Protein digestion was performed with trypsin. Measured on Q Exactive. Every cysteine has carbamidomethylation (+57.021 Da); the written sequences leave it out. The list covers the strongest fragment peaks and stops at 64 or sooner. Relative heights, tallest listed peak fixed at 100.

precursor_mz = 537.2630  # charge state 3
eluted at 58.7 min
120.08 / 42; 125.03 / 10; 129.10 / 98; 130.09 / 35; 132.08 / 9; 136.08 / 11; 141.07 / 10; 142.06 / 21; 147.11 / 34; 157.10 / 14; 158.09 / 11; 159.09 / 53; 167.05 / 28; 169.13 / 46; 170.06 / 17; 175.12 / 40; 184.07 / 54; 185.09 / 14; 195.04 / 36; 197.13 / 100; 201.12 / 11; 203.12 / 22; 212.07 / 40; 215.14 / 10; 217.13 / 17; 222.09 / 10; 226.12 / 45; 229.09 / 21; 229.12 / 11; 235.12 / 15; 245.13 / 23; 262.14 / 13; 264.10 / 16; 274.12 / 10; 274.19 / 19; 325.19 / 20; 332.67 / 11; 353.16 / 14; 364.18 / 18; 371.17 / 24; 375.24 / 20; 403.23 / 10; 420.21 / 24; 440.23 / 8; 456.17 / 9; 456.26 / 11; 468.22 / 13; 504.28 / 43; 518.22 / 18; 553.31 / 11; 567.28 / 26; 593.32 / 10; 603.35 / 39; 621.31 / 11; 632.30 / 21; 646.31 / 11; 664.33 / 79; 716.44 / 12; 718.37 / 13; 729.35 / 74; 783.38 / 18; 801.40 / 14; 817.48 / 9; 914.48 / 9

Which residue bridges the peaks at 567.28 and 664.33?
gap=97.05; residue=proline (P); residue mass=97.05

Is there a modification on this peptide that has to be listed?
None.

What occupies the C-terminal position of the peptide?
Lysine [K].

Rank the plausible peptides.
NNPPSWIHPFGTDK
Confidence in the match: 0.99

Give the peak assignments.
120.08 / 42 [imm F]; 125.03 / 10 [?]; 129.10 / 98 [y1-H2O]; 130.09 / 35 [y1-NH3]; 132.08 / 9 [?]; 136.08 / 11 [?]; 141.07 / 10 [?]; 142.06 / 21 [?]; 147.11 / 34 [y1]; 157.10 / 14 [?]; 158.09 / 11 [?]; 159.09 / 53 [imm W]; 167.05 / 28 [?]; 169.13 / 46 [?]; 170.06 / 17 [?]; 175.12 / 40 [?]; 184.07 / 54 [?]; 185.09 / 14 [?]; 195.04 / 36 [?]; 197.13 / 100 [?]; 201.12 / 11 [?]; 203.12 / 22 [?]; 212.07 / 40 [b2-NH3]; 215.14 / 10 [?]; 217.13 / 17 [?]; 222.09 / 10 [?]; 226.12 / 45 [?]; 229.09 / 21 [b2]; 229.12 / 11 [?]; 235.12 / 15 [?]; 245.13 / 23 [?]; 262.14 / 13 [y2]; 264.10 / 16 [?]; 274.12 / 10 [?]; 274.19 / 19 [?]; 325.19 / 20 [?]; 332.67 / 11 [y6++]; 353.16 / 14 [int(PSW-H2O)]; 364.18 / 18 [?]; 371.17 / 24 [int(PSW)]; 375.24 / 20 [?]; 403.23 / 10 [?]; 420.21 / 24 [y4]; 440.23 / 8 [?]; 456.17 / 9 [?]; 456.26 / 11 [?]; 468.22 / 13 [int(PPSW)]; 504.28 / 43 [?]; 518.22 / 18 [int(PFGTD)]; 553.31 / 11 [?]; 567.28 / 26 [y5]; 593.32 / 10 [?]; 603.35 / 39 [?]; 621.31 / 11 [int(PSWIH)]; 632.30 / 21 [?]; 646.31 / 11 [y6-H2O]; 664.33 / 79 [y6]; 716.44 / 12 [?]; 718.37 / 13 [int(PPSWIH)]; 729.35 / 74 [?]; 783.38 / 18 [y7-H2O]; 801.40 / 14 [y7]; 817.48 / 9 [?]; 914.48 / 9 [?]

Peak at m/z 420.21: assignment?
Ion: y4. m/z: 420.21. Corresponds to the last 4 residues (GTDK), charge 1+.